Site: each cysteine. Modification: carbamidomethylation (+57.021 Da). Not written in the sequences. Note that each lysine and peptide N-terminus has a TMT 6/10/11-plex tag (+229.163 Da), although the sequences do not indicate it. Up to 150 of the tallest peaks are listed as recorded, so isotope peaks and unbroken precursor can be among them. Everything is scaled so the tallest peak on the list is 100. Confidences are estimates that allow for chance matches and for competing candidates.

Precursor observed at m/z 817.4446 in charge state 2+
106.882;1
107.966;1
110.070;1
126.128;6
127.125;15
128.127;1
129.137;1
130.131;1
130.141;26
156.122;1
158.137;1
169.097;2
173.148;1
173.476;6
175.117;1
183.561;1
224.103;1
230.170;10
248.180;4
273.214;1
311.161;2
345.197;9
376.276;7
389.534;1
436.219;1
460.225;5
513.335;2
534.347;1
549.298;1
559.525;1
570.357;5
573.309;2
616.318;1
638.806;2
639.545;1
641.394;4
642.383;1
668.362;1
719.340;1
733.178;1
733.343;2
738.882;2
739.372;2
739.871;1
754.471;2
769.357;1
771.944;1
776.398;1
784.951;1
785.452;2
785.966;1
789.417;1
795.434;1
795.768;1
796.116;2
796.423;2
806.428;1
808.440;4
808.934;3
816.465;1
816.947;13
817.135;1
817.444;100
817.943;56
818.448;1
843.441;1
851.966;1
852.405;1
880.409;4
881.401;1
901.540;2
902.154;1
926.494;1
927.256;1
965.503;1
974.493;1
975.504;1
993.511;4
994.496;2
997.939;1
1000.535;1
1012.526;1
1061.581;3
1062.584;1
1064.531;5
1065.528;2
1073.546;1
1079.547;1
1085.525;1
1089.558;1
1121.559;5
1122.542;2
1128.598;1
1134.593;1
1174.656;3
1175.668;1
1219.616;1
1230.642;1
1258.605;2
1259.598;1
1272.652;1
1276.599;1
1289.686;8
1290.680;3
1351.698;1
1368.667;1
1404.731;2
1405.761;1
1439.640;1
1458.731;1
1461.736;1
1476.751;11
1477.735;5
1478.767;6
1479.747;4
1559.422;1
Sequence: N(deam)DICFLAGHK
Probability: 99%
Molecular formula: C67[13C]8H118N16[15N]2O20S
Calculated monoisotopic mass: 1632.8700 Da
Explained intensity: 69%
Bond coverage: 9 of 9
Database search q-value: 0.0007
Neutral mass: 1632.875 Da
Labelled peaks:
110.070	immonium H
126.128	tag reporter
127.125	tag reporter
128.127	tag reporter
129.137	tag reporter
130.131	tag reporter
130.141	tag reporter
230.170	tag ion
345.197	b1
376.276	y1
460.225	b2
513.335	y2
570.357	y3
573.309	b3
641.394	y4
733.343	b4
754.471	y5
808.440	p-18^2
817.444	p^2
817.943	p^2 isotope
818.448	p^2 2nd isotope
880.409	b5
901.540	y6
1061.581	y7
1062.584	y7 isotope
1064.531	b7
1065.528	b7 isotope
1121.559	b8
1174.656	y8
1175.668	y8 isotope
1258.605	b9
1259.598	b9 isotope
1272.652	y9-17
1289.686	y9
1290.680	y9 isotope

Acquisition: Sample: Chlamydomonas reinhardtii. The proteins had been digested by trypsin. How were the spectra acquired? On Orbitrap Fusion, using HCD.